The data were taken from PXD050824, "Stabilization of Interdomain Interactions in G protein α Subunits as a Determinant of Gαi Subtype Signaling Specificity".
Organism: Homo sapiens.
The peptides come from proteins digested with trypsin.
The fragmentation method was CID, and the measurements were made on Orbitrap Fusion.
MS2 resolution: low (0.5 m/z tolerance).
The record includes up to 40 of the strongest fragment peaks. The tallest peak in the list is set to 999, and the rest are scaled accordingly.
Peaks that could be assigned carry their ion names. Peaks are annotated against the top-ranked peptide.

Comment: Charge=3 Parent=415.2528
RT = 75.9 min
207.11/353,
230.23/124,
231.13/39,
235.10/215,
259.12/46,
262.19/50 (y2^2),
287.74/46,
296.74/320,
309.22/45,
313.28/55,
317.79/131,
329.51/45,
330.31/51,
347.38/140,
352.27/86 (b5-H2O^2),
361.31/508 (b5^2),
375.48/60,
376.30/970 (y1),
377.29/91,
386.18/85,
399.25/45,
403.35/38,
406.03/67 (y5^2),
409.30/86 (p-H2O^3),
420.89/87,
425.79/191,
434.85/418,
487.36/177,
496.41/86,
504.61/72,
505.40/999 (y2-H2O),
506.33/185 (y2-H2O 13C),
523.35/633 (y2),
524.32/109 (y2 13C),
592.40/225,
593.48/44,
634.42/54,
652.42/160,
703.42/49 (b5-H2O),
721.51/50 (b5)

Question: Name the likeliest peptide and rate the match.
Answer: {"(+229.16)-FGSSLFK(+229.16)": "high"}

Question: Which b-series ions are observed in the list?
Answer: b5.

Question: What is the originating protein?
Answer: ORC ubiquitin ligase 1 (OBI1, Q5W0B1), residues 668 to 674.